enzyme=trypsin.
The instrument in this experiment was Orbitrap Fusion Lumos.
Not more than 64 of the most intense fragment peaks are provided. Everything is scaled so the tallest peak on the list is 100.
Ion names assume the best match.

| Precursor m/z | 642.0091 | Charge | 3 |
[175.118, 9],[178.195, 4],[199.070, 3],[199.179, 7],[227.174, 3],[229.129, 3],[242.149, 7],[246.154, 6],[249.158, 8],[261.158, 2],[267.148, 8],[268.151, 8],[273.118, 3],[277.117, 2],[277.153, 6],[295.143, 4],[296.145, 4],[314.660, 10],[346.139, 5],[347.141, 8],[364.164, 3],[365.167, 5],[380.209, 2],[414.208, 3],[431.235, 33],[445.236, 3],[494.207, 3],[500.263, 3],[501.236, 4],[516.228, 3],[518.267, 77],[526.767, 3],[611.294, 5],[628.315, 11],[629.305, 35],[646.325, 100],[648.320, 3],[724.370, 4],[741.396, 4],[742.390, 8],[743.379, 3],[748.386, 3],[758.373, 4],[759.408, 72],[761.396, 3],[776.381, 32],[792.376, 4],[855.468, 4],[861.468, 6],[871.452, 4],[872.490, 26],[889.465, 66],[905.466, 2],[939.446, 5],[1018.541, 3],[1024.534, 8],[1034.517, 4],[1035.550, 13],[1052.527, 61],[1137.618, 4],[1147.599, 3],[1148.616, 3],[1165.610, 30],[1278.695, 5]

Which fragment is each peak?
* 175.12 = y1
* 199.18 = internal LL-CO
* 227.17 = internal LL
* 229.13 = y2-NH3
* 242.15 = internal LQ
* 246.15 = y2
* 249.16 = internal LY-CO
* 261.16 = internal LF
* 273.12 = internal QSG
* 277.15 = internal LY
* 314.66 = y6-H2O++
* 380.21 = y7++
* 414.21 = y4-NH3
* 431.24 = y4
* 445.24 = b7++
* 501.24 = y5-NH3
* 516.23 = b4
* 518.27 = y5
* 526.77 = b8++
* 628.32 = y6-H2O
* 646.33 = y6
* 741.40 = y7-H2O
* 748.39 = a6
* 758.37 = b6-H2O
* 759.41 = y7
* 776.38 = b6
* 855.47 = y8-NH3
* 861.47 = a7
* 871.45 = b7-H2O
* 872.49 = y8
* 889.47 = b7
* 1024.53 = a8
* 1034.52 = b8-H2O
* 1035.55 = y9
* 1052.53 = b8
* 1137.62 = a9
* 1147.60 = b9-H2O
* 1165.61 = b9
* 1278.70 = b10

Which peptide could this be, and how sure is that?
KEEELFLYLLQSGQAR (secure)

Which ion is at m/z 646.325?
m/z 646.325 is labelled y6, which refers to the last 6 residues (QSGQAR), charge 1+.